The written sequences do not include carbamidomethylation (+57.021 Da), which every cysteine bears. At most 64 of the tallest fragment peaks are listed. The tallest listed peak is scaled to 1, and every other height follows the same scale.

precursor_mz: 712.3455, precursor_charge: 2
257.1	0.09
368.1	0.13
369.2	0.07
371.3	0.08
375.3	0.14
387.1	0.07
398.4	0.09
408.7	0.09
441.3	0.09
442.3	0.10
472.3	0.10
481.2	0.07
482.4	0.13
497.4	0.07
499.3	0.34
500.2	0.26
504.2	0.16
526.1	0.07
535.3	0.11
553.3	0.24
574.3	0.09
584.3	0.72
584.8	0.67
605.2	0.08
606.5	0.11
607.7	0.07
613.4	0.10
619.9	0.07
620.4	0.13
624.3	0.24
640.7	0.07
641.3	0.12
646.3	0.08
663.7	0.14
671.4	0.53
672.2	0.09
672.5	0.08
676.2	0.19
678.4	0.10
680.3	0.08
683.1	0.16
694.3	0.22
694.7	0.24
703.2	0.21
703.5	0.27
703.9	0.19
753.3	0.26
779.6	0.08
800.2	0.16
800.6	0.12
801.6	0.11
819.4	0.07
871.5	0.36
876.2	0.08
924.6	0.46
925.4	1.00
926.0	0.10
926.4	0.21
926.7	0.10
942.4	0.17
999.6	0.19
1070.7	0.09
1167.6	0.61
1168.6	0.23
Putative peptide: GGAAPAGAAEPAAGGGNK 99%
PTMs: none; Formula: C58H94N20O22; Mass error: -6.1 ppm; Matched intensity: 47%; Cleavages seen: 9 of 17; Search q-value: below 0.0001; Source protein: Protein kinase domain-containing protein (AB1Y20_006453, A0AB34IYU2); Residues: 391-408; Residues the ladder does not order: G1-A3, P5-A6, A12-G14, G15-K18
Interpreted peaks: y11-NH3 = 925.4; y14 2+ = 584.3; y14 = 1167.6; y8 = 671.4; y10 = 871.5; p-H2O 2+ = 703.5; b10 = 753.3; b8 = 553.3; b9 = 624.3; y14 iso1 = 1168.6; y12 = 999.6; y11 = 942.4; y4 = 375.3; b7 = 482.4; b8-H2O = 535.3; b4 = 257.1; y7 = 574.3; y8 iso1 = 672.2; y16-H2O 2+ = 646.3; y15 2+ = 619.9

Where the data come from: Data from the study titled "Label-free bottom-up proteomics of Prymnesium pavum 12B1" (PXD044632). Derived from Prymnesium parvum. Experimental condition: strain: 12B1; material: lyophilized cell pellet; extract: tryptic peptides (urea/SDS lysate). The digest was prepared with trypsin. Acquisition details: instrument Orbitrap Fusion, fragmentation CID. Fragment m/z values are accurate only to about 0.5.